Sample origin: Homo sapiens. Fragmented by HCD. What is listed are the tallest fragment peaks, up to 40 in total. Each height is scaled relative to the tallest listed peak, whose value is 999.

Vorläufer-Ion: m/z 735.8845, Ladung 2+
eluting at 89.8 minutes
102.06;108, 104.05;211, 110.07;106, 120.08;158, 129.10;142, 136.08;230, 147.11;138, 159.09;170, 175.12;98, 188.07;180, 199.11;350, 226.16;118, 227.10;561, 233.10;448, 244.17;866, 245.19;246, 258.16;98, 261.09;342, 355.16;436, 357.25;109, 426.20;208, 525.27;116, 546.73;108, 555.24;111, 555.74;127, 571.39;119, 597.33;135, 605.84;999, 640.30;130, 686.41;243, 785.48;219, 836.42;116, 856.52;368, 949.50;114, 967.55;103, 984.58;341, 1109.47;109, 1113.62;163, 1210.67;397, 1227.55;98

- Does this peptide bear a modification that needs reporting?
  No, there is none to report.

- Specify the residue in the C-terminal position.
  Lysine, K.

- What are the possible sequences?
  MEPEQAVDLTLPK
P(correct): 99%

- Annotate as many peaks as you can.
  imm(E) = 102.06 | imm(M) = 104.05 | y1-H2O = 129.10 | y1 = 147.11 | internal EP-CO = 199.11 | y2-H2O = 226.16 | internal EP = 227.10 | a2 = 233.10 | y2 = 244.17 | b2 = 261.09 | internal PEQ = 355.16 | y3 = 357.25 | internal PEQA = 426.20 | internal PEQAV = 525.27 | y5 = 571.39 | y11-NH3 2+ = 597.33 | y11 2+ = 605.84 | internal PEQAVD = 640.30 | y6 = 686.41 | y7 = 785.48 | y8 = 856.52 | y9-NH3 = 967.55 | y9 = 984.58 | y10 = 1113.62 | y11 = 1210.67

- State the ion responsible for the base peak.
  Peak m/z 605.84 -> y11 2+: the last 11 residues (PEQAVDLTLPK), charge 2+.

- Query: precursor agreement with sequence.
  The calculated m/z equals 735.8791; accordingly, the error equals +7.4 ppm.

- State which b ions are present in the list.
  b2.

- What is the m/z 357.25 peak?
  The ion y3 accounts for m/z 357.25: the last 3 residues (LPK), charge 1+.